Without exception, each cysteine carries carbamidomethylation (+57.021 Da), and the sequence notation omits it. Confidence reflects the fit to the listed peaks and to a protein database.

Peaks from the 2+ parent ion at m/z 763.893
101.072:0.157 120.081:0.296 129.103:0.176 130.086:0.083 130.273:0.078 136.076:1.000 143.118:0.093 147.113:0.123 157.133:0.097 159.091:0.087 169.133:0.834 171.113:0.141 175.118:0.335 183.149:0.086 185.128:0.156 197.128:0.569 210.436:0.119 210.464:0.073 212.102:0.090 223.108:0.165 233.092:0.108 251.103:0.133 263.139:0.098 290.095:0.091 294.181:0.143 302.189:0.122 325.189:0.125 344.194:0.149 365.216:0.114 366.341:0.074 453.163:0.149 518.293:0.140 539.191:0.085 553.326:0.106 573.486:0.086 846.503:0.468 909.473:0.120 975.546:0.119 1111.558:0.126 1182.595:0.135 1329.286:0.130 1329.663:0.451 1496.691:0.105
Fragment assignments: 120.081 -> imm F, 129.103 -> y1-H2O, 130.086 -> y1-NH3, 136.076 -> imm Y, 147.113 -> y1, 223.108 -> a2, 233.092 -> b2-H2O, 251.103 -> b2, 294.181 -> y2, 365.216 -> y3, 453.163 -> b4, 846.503 -> y8, 975.546 -> y9
Peptide call: YSSDVEPLSALAFK
Posterior probability: 99%
Molecular formula: C70H107N15O23 | Calculated monoisotopic mass: 1525.7664 Da | Bond coverage: 7 of 13 | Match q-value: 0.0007 | Protein match: Elongation factor G, mitochondrial (PHATRDRAFT_11189, B7FVU7) | Residues whose order the peaks leave open: Y1-S2, S3-D4, P7-L11

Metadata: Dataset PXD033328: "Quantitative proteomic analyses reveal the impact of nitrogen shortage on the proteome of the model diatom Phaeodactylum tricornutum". The biological material was derived from Phaeodactylum tricornutum. The sample: strain: Pt1 CCMP2561; material: cells; time: 7 days. Enzymatic digestion was performed using trypsin. Run on Q Exactive HF, fragmented with HCD.